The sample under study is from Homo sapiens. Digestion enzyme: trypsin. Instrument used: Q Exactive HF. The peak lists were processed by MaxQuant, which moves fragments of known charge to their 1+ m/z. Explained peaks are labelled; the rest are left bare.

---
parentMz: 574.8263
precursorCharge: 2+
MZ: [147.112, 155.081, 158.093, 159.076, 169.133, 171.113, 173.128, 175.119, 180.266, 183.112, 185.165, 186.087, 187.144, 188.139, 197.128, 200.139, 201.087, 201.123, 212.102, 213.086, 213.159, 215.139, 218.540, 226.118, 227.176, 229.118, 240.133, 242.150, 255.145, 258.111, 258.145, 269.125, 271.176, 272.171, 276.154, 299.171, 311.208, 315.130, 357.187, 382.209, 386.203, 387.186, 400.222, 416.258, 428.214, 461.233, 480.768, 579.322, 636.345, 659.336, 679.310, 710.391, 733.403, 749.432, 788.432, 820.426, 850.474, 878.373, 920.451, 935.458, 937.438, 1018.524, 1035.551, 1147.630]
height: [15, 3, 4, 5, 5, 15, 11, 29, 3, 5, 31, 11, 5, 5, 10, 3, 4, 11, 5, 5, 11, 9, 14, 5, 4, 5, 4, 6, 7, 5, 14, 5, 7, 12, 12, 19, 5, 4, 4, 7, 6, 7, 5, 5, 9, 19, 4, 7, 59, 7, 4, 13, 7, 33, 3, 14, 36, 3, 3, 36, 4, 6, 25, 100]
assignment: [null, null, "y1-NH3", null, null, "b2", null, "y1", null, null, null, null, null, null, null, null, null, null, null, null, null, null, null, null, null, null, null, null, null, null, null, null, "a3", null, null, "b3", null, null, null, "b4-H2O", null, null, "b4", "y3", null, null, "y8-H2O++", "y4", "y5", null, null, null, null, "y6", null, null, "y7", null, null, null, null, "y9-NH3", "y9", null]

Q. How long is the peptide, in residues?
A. 10 residues.

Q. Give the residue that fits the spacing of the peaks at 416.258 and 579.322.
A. Subtraction gives 163.064, which matches the residue mass of tyrosine (Y) (163.063).

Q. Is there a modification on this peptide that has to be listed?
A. No modification to report.

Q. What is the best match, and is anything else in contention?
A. IGQTIGYQIR
Certainty: almost certain, 99%

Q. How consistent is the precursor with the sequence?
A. Calc. m/z 574.8248, error +2.7 ppm.

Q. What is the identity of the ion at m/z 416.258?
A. mz=416.258; ion=y3; description=the last 3 residues (QIR), charge 1+

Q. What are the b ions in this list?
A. b2, b3 and b4.

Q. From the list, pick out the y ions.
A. y1, y3, y4, y5, y6, y7 and y9.